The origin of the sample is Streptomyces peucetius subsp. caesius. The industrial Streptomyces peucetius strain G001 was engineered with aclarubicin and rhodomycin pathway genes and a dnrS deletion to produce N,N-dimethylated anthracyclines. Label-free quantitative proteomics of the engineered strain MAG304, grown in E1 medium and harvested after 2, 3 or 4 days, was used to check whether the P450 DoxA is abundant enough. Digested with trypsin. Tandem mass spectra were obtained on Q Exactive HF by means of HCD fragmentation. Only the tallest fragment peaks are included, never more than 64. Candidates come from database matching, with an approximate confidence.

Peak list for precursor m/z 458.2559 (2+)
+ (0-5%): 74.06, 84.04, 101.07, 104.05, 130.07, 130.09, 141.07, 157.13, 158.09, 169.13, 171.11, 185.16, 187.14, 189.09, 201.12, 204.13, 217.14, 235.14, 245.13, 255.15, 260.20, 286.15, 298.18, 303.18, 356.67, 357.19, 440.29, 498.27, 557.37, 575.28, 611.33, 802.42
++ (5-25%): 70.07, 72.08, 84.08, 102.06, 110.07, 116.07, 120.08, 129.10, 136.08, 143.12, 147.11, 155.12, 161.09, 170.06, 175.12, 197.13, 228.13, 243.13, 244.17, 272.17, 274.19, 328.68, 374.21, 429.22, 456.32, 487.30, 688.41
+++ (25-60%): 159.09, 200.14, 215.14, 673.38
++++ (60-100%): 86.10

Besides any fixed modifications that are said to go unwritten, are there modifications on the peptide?
None.

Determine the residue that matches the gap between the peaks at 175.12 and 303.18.
The residue matching the gap of 128.06 is glutamine (Q), residue mass 128.06.

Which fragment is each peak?
- y1, 175.12
- y2, 303.18
- y3, 374.21
- y4, 487.30
- y5, 673.38
- y6, 802.42
- b2, 243.13
- b3, 429.22
- y1-NH3, 158.09
- y2-NH3, 286.15
- y3-NH3, 357.19
- y5-NH3 2+, 328.68
- a2, 215.14
- E-H2O immonium, 84.04
- L/I immonium, 86.10
- Q immonium, 101.07
- E immonium, 102.06
- W immonium, 159.09

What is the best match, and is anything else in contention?
LEWLAQR
How sure: almost certain
Also possible: -

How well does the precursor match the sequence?
By calculation the m/z is 458.2560, which means an error of -0.2 ppm.